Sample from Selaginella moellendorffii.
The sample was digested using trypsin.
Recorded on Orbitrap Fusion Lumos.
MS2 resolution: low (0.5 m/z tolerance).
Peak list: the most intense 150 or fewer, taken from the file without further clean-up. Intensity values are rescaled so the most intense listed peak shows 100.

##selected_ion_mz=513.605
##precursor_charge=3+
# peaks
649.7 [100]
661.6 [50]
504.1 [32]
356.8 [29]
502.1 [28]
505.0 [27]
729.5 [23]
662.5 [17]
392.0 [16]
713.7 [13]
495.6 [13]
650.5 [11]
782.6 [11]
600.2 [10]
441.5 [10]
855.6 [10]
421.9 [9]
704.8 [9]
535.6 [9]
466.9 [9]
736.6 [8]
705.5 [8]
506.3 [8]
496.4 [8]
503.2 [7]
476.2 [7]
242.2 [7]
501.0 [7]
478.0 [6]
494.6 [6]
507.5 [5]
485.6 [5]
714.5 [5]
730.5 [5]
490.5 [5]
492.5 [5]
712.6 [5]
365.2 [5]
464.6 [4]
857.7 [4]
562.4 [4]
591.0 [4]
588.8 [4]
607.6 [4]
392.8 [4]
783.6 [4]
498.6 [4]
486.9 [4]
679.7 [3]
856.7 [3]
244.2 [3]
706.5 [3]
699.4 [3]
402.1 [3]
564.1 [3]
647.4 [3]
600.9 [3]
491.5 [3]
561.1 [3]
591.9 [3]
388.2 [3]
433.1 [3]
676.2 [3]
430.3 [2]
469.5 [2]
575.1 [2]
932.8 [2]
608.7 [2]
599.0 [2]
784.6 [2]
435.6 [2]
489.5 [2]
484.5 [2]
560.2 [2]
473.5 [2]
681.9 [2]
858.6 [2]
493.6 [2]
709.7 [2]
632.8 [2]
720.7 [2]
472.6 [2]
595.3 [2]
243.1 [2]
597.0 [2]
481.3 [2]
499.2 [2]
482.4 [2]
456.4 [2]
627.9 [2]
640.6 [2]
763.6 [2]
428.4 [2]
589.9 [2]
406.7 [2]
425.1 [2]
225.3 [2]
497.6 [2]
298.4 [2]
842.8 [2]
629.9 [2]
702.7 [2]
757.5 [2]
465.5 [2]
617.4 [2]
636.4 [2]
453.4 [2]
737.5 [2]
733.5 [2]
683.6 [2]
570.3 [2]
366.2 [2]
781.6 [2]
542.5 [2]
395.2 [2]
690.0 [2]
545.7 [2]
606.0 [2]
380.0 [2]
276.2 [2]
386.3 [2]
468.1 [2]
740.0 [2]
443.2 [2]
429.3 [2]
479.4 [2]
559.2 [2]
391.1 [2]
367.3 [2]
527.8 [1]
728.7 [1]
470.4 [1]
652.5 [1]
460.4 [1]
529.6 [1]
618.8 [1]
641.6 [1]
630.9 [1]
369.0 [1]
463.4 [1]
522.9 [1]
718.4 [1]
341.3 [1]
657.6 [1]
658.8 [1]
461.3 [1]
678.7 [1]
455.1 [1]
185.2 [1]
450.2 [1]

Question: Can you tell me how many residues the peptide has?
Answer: 13 residues long.

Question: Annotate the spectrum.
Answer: 242.2 b2; 466.9 y8++; 535.6 y9++; 600.2 y10++; 607.6 b5; 649.7 y11++; 704.8 y12-H2O++ or b6; 713.7 y12++; 736.6 y6; 737.5 y6 13C; 932.8 y8

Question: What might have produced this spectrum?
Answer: LQVEHPVTEMVTR - 99%

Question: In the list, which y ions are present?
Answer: y6, y8, y9, y10, y11 and y12.

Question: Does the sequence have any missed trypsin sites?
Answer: No.

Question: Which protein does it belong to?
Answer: Methylcrotonoyl-CoA carboxylase subunit alpha, mitochondrial (SELMODRAFT_77392, D8QRV7), residues 333 to 345; number of other genes with the same peptide: 4.

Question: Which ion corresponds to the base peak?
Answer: The ion y11++ gives the peak at m/z 649.7; it corresponds to the last 11 residues (VEHPVTEMVTR), charge 2+.